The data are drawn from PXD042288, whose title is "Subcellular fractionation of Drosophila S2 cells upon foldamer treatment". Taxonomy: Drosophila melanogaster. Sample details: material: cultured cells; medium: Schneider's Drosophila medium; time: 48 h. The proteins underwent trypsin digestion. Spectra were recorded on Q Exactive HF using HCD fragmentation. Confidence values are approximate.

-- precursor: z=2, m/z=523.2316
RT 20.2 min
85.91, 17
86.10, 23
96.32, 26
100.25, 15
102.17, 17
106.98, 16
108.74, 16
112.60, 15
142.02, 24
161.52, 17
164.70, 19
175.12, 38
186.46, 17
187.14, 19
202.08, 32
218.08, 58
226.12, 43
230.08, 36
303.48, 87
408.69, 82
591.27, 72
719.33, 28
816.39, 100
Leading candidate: NDPQTEADR
How sure: 99%
Other candidates: none
Chemical formula: C40H64N14O19; Error: +1.4 ppm; Matched intensity: 53%; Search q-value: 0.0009; Protein: 3'(2'),5'-bisphosphate nucleotidase 1 (Dmel\CG7789, Q9VAG9); Residues: 43-51
Marked peaks:
85.91, 17 unassigned
86.10, 23 unassigned
96.32, 26 unassigned
100.25, 15 unassigned
102.17, 17 unassigned
106.98, 16 unassigned
108.74, 16 unassigned
112.60, 15 unassigned
142.02, 24 unassigned
161.52, 17 unassigned
164.70, 19 unassigned
175.12, 38 y1+
186.46, 17 unassigned
187.14, 19 unassigned
202.08, 32 a2+
218.08, 58 unassigned
226.12, 43 int. PQ
230.08, 36 b2+
303.48, 87 unassigned
408.69, 82 y7++
591.27, 72 y5+
719.33, 28 y6+
816.39, 100 y7+